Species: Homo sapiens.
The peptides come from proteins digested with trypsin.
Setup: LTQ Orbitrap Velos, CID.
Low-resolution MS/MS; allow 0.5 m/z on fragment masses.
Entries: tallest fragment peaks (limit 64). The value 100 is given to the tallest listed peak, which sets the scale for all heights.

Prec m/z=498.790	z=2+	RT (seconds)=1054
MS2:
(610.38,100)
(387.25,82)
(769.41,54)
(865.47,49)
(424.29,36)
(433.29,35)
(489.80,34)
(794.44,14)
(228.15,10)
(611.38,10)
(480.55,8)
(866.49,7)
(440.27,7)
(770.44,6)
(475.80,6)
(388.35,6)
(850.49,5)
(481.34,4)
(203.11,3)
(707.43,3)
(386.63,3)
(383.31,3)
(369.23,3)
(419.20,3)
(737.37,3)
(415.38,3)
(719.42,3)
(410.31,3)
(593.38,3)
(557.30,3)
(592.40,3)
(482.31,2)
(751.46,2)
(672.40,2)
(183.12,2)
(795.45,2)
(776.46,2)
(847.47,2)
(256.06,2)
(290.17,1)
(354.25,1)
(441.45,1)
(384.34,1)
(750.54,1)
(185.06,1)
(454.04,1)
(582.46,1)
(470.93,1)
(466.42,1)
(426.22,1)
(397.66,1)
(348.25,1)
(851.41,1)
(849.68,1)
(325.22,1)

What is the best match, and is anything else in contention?
#1 KVPDGLPSAL	99%

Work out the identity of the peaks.
203.11 y2
228.15 b2
290.17 y3
369.23 y4-18
387.25 y4
388.35 y4+i
433.29 b9^2
440.27 b4
441.45 b4+i
489.80 precursor-18^2
557.30 y6
592.40 b6-18
593.38 b6-17
610.38 b6
611.38 b6+i
672.40 y7
707.43 b7
751.46 y8-18
769.41 y8
770.44 y8+i
794.44 b8
795.45 b8+i
850.49 y9-18
851.41 y9-18+i
865.47 b9
866.49 b9+i